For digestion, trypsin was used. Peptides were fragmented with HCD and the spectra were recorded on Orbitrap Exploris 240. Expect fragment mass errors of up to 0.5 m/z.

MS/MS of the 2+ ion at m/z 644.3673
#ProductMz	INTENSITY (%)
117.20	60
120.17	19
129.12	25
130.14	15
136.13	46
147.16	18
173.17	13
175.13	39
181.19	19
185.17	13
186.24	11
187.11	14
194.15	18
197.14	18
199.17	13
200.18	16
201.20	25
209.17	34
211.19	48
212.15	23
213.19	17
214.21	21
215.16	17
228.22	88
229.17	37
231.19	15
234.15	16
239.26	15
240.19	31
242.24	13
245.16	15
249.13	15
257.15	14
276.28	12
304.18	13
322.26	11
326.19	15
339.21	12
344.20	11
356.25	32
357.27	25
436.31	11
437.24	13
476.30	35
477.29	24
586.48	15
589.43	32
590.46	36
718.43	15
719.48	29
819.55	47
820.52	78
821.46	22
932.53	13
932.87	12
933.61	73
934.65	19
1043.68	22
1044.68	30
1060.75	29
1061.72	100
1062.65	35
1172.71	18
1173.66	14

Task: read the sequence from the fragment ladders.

With a charge of 2+, the precursor at m/z 644.3673 amounts to 1286.720 Da as a neutral molecule.

y series (read from the C-terminus; start 19.018, water plus a proton):
y1 175.13: +156.11 = R
y2 276.28: +101.15 = T
y4 476.30: +200.02 = a gap (could be A + E, or C + P, or L/I + S, or T + V, in either order)
y5 589.43: +113.13 = L/I
y6 718.43: +129.00 = E
y7 819.55: +101.12 = T
y8 932.53: +112.98 = L/I
y9 1060.75: +128.22 = K/Q
From the end of the y ladder to the whole peptide (MH+): 226.98 = a gap (could be A + R, or K/Q + V, or L/I + N, in either order)

b ladder as read from the N-terminus, with a proton (1.007) as the base:
b2 228.22: +227.21 = a gap (could be A + R, or K/Q + V, or L/I + N, in either order)
b3 356.25: +128.03 = K/Q

So far the sequence reads [227.21](K/Q)LTEL[200.02]TR, with masses in place of the unread parts. Read L as L or I.

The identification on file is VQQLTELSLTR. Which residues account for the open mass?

- VQ: calculated 227.127, observed 227.21
- SL: calculated 200.116, observed 200.02
The whole peptide comes to 1286.719 Da, against 1286.720 measured.

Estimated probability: 99%
Matched peaks: b2 (228.22); b2-NH3 (211.19); y7 (819.55); y1 (175.13); y4 (476.30); y5 (589.43); b3 (356.25); y9 (1060.75); a2 (200.18); y6 (718.43); y8 (932.53); y2 (276.28); b3-NH3 (339.21)